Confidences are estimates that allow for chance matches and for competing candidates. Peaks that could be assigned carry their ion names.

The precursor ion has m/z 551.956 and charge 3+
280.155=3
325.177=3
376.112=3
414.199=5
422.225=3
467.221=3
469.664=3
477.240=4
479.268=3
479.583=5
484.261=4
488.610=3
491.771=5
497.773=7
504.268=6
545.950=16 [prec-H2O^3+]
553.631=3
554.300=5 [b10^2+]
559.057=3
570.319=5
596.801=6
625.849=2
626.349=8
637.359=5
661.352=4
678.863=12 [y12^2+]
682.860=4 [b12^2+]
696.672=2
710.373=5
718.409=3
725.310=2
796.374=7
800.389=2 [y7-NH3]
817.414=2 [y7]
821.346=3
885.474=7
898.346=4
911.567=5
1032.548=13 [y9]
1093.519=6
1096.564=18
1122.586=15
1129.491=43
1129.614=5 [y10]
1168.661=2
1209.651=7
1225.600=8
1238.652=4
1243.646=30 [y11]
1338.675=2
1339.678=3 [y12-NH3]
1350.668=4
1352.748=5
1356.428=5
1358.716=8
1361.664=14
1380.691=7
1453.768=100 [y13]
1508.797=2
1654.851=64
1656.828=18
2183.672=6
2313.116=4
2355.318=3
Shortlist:
- EAPLNPSKNREKAAE [99%]
PTMs: none | Formula: C69H116N22O25 | Monoisotopic mass: 1652.8482 Da | Bonds covered: 8 of 14 | Organism: Mus musculus

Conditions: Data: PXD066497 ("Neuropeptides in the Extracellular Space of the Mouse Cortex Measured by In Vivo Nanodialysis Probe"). The sample derives from Mus musculus. Protease treatment was omitted before the peptides were measured. Tandem mass spectra were obtained on timsTOF Pro.